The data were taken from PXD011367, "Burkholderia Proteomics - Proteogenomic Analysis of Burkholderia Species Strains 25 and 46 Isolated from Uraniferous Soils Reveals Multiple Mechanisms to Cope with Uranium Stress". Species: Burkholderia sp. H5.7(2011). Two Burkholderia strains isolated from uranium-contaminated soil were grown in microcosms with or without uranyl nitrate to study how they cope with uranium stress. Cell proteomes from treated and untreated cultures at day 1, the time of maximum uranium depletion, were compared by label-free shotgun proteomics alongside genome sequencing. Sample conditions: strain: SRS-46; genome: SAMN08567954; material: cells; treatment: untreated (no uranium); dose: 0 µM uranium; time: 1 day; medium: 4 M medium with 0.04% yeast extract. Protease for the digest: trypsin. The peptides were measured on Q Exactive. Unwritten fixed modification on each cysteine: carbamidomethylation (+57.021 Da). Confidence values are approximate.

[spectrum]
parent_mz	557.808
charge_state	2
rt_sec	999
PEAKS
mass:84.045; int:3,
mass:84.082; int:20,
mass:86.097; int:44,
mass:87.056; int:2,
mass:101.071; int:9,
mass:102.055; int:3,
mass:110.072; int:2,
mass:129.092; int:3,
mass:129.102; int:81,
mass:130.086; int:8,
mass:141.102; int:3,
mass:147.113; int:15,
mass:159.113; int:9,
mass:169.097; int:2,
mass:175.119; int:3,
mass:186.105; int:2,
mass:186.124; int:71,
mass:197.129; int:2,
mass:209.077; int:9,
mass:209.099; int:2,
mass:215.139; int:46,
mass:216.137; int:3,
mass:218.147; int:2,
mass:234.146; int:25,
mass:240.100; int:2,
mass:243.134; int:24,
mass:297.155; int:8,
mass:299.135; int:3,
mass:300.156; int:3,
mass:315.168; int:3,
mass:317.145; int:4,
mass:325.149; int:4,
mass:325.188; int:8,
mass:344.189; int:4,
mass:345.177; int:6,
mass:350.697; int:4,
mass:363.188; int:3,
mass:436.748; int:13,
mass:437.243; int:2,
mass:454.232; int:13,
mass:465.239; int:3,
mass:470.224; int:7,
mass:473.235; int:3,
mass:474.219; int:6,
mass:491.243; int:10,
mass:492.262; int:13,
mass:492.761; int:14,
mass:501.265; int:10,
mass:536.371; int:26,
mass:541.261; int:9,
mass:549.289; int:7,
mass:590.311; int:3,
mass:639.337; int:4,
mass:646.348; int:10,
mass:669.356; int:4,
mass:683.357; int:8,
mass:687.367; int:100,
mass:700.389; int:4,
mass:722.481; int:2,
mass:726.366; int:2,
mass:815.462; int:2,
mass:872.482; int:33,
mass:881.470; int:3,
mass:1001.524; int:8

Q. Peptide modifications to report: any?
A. No.

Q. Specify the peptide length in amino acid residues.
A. Its length is 10 residues.

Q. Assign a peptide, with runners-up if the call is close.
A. LEGKPVQESK (high, 99%)

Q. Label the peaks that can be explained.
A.
84.045  Imm-E-H2O
84.082  Imm-K-NH3
86.097  Imm-L/I
101.071  Imm-Q
102.055  Imm-E
129.102  y1-H2O
130.086  y1-NH3
147.113  y1
186.124  GK internal
197.129  PV internal
215.139  a2
216.137  y2-H2O
234.146  y2
243.134  b2
297.155  EGK-H2O internal
300.156  b3
315.168  EGK internal
325.188  PVQ internal
344.189  y6^2
345.177  y3-H2O
363.188  y3
436.748  y8^2
454.232  PVQE internal
473.235  y4-H2O
474.219  y4-NH3
491.243  y4
492.262  y9-H2O^2
492.761  y9-NH3^2
501.265  y9^2
541.261  PVQES internal
549.289  parent-NH3^2
590.311  y5
669.356  y6-H2O
687.367  y6
815.462  y7
872.482  y8
881.470  b8
1001.524  y9

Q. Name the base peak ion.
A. Ion y6 is the peak at m/z 687.367: the last 6 residues (PVQESK), charge 1+.

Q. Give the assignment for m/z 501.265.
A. The peak at m/z 501.265 is the ion y9^2, which here means the last 9 residues (EGKPVQESK), charge 2+.

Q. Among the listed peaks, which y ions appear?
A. y1, y2, y3, y4, y5, y6, y7, y8 and y9.

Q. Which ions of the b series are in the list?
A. b2, b3 and b8.